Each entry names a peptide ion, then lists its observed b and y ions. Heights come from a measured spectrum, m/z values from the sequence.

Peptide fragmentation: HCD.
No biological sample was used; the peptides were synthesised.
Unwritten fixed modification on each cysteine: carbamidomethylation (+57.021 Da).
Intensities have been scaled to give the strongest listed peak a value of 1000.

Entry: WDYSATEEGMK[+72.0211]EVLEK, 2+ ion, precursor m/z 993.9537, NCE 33
147.113 / 471 y1,
302.114 / 1000 b2,
389.239 / 439 y3,
488.308 / 383 y4,
617.350 / 254 y5,
817.467 / 230 y6,
1005.529 / 588 y8,
1134.571 / 500 y9,
1263.614 / 248 y10,
1364.661 / 591 y11,
1435.698 / 268 y12,
1522.730 / 256 y13

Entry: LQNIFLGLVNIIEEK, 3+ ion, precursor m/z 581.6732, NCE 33
147.113 / 118 y1,
242.150 / 310 b2,
276.155 / 313 y2,
356.193 / 371 b3,
405.198 / 358 y3,
469.277 / 272 b4,
518.282 / 680 y4,
616.345 / 300 b5,
631.366 / 338 y5,
729.429 / 14 b6,
745.409 / 1000 y6,
786.451 / 403 b7,
844.477 / 503 y7,
899.535 / 142 b8,
957.562 / 73 y8,
1014.583 / 342 y9,
1112.646 / 23 b10,
1127.667 / 60 y10,
1274.735 / 25 y11

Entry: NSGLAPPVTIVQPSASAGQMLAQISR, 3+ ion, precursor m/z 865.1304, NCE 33
175.119 / 258 y1,
202.082 / 286 b2,
259.104 / 324 b3,
262.151 / 134 y2,
372.188 / 169 b4,
375.235 / 100 y3,
443.225 / 232 b5,
503.294 / 125 y4,
540.278 / 70 b6,
574.331 / 276 y5,
687.415 / 212 y6,
708.867 / 107 y14++,
736.399 / 47 b8,
818.455 / 218 y7,
837.446 / 97 b9,
946.514 / 163 y8,
950.531 / 72 b10,
1003.535 / 497 y9,
1049.599 / 65 b11,
1074.572 / 178 y10,
1076.083 / 274 y21++,
1161.604 / 277 y11,
1232.642 / 134 y12,
1319.674 / 117 y13,
1416.726 / 1000 y14,
1544.785 / 167 y15,
1643.853 / 87 y16

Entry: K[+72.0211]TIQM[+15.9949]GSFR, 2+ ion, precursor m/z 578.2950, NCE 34
175.119 / 812 y1,
302.171 / 669 b2,
322.187 / 100 y2,
371.171 / 37 y6++,
409.219 / 69 y3,
415.255 / 183 b3,
427.713 / 48 y7++,
466.241 / 518 y4,
543.314 / 44 b4,
613.276 / 476 y5,
690.349 / 36 b5,
741.335 / 824 y6,
854.419 / 1000 y7,
955.467 / 620 y8

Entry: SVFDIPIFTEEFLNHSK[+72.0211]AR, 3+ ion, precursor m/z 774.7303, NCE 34
175.119 / 316 y1,
187.108 / 843 b2,
246.156 / 87 y2,
334.176 / 116 b3,
446.272 / 101 y3,
449.203 / 391 b4,
522.783 / 53 y8++,
533.304 / 317 y4,
562.287 / 24 b5,
587.304 / 47 y9++,
651.826 / 33 y10++,
670.363 / 268 y5,
702.349 / 135 y11++,
775.884 / 536 y12++,
784.406 / 489 y6,
832.426 / 128 y13++,
880.952 / 1000 y14++,
897.490 / 432 y7,
937.494 / 64 y15++,
995.007 / 23 y16++,
1020.540 / 47 b9,
1044.558 / 421 y8,
1068.542 / 33 y17++,
1173.601 / 439 y9,
1302.644 / 350 y10,
1403.691 / 538 y11,
1550.760 / 469 y12,
1663.844 / 89 y13,
1760.897 / 114 y14

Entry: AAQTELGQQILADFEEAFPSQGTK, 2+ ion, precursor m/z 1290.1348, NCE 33
147.113 / 100 y1,
271.140 / 91 b3,
305.182 / 118 y3,
372.188 / 58 b4,
433.241 / 125 y4,
501.230 / 101 b5,
520.273 / 64 y5,
617.325 / 1000 y6,
764.394 / 237 y7,
799.394 / 66 b8,
835.431 / 97 y8,
927.453 / 59 b9,
983.481 / 64 y18++,
1240.584 / 59 y11,
1355.611 / 72 y12,
1426.649 / 136 y13,
1539.733 / 98 y14

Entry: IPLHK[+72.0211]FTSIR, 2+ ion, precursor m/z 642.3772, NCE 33
175.119 / 871 y1,
211.144 / 178 b2,
288.203 / 63 y2,
312.179 / 33 y5++,
324.228 / 32 b3,
375.235 / 493 y3,
461.287 / 60 b4,
476.283 / 89 y4,
480.767 / 910 y7++,
537.309 / 95 y8++,
585.835 / 1000 y9++,
623.351 / 372 y5,
823.467 / 618 y6,
960.526 / 502 y7,
1073.610 / 384 y8,
1170.663 / 128 y9

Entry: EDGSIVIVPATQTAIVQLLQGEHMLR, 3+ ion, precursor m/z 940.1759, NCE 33
175.119 / 302 y1,
245.077 / 77 b2,
288.203 / 92 y2,
302.098 / 83 b3,
389.130 / 253 b4,
419.243 / 113 y3,
502.214 / 154 b5,
556.302 / 272 y4,
601.283 / 207 b6,
685.345 / 47 y5,
714.367 / 67 b7,
742.366 / 409 y6,
754.424 / 32 y13++,
868.977 / 43 y15++,
870.425 / 311 y7,
910.488 / 123 b9,
919.501 / 85 y16++,
955.020 / 35 y17++,
983.509 / 471 y8,
1003.546 / 620 y18++,
1053.080 / 158 y19++,
1096.593 / 398 y9,
1224.652 / 717 y10,
1323.720 / 1000 y11,
1436.804 / 512 y12,
1507.841 / 384 y13,
1608.889 / 283 y14,
1736.948 / 109 y15,
1837.995 / 38 y16

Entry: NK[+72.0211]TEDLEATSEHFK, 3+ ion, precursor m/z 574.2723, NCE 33
147.113 / 256 y1,
294.181 / 326 y2,
315.166 / 786 b2,
324.161 / 75 y5++,
374.685 / 222 y6++,
410.203 / 58 y7++,
416.214 / 117 b3,
431.240 / 382 y3,
545.257 / 104 b4,
560.283 / 55 y4,
647.315 / 575 y5,
653.302 / 42 y11++,
660.284 / 676 b5,
748.362 / 812 y6,
773.368 / 229 b6,
819.400 / 1000 y7,
902.410 / 106 b7,
948.442 / 430 y8,
1061.526 / 127 y9,
1176.553 / 191 y10

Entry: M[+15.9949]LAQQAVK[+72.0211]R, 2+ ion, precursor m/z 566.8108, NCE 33
175.119 / 206 y1,
261.127 / 491 b2,
332.164 / 340 b3,
375.235 / 183 y2,
401.233 / 18 y6++,
436.751 / 16 y7++,
460.222 / 31 b4,
474.303 / 182 y3,
545.341 / 391 y4,
588.281 / 16 b5,
673.399 / 440 y5,
758.387 / 18 b7,
801.458 / 674 y6,
872.495 / 1000 y7,
985.579 / 117 y8

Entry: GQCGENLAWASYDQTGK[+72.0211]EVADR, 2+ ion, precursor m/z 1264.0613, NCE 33
175.119 / 1000 y1,
403.139 / 269 b4,
460.251 / 520 y4,
589.294 / 254 y5,
846.432 / 341 y7,
947.479 / 307 y8,
1075.538 / 770 y9,
1353.628 / 433 y11,
1440.660 / 885 y12,
1511.697 / 961 y13,
1697.777 / 685 y14,
1768.814 / 506 y15

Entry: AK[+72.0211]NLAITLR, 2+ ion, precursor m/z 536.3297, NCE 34
175.119 / 128 y1,
272.160 / 294 b2,
288.203 / 58 y2,
386.203 / 175 b3,
389.251 / 136 y3,
499.287 / 41 b4,
500.811 / 14 y8++,
502.335 / 170 y4,
570.325 / 13 b5,
573.372 / 393 y5,
686.456 / 245 y6,
800.499 / 1000 y7,
1000.615 / 12 y8